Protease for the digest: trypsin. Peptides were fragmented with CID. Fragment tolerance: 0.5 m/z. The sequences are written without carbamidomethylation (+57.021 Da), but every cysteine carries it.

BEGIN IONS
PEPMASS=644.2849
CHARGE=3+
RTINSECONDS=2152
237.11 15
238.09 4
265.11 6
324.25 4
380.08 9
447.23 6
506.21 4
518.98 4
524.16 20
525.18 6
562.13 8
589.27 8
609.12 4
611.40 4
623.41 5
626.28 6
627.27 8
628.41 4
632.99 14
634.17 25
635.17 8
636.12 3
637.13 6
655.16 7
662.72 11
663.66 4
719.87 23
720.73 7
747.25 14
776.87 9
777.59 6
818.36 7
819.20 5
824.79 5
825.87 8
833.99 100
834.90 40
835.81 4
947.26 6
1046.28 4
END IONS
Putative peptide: TYDLNFKEEN(+0.98)NDGSQR
Probability correct: 70%
Alternatives: TYDLNFKEENN(+0.98)DGSQR (25%)
The fragments leave the site open.
Neutral mass: 1929.833 Da
Assigned peaks for the leading candidate:
833.99: y14++
719.87: y12++
237.11: a2
662.72: y11++
380.08: b3
589.27: y10++ or b5-H2O
265.11: b2
447.23: y4
506.21: b8++